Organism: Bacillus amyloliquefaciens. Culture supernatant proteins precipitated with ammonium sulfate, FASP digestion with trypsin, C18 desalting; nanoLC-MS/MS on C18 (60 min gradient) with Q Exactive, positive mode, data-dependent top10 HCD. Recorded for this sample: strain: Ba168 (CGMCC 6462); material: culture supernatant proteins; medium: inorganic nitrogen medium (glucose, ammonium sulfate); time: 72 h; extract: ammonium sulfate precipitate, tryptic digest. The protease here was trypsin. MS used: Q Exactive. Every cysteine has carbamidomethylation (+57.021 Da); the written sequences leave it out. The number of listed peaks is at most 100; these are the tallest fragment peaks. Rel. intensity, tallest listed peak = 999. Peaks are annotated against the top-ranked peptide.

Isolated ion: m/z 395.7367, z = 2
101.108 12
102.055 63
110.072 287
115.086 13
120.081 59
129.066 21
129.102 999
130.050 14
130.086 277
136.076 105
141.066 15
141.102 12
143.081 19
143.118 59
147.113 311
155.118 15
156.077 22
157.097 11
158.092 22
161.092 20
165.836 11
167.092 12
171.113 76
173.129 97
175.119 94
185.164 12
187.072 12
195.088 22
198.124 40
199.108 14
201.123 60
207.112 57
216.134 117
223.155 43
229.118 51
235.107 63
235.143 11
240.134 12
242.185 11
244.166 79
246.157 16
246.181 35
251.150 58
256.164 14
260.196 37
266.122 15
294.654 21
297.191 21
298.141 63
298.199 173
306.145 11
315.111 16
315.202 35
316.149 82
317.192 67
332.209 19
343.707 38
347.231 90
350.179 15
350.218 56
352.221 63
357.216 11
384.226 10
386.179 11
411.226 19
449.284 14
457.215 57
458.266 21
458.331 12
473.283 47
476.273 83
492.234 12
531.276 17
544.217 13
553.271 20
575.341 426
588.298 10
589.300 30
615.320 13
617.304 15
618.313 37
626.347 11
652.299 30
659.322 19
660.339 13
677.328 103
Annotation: 147.11 = y(1); 260.20 = y(2); 347.23 = y(3); 476.27 = y(4); 575.34 = y(5); 352.22 = y(6)++; 216.13 = b(2); 315.20 = b(3); 531.28 = b(5); 129.10 = y(1)-H2O; 130.09 = y(1)-NH3; 242.19 = y(2)-H2O; 458.27 = y(4)-H2O; 343.71 = y(6)-NH3++; 198.12 = b(2)-H2O; 199.11 = b(2)-NH3; 297.19 = b(3)-H2O; 626.35 = b(6)-H2O; 298.14 = int. VES-H2O; 316.15 = int. VES; 357.22 = int. KVE; 101.11 = imm(K); 102.06 = imm(E)
Rank 1: SKVESIK (0.99)
Modified residues: none; Theoretical neutral mass: 789.4596 Da; Error: -1.0 ppm; Explained intensity: 54%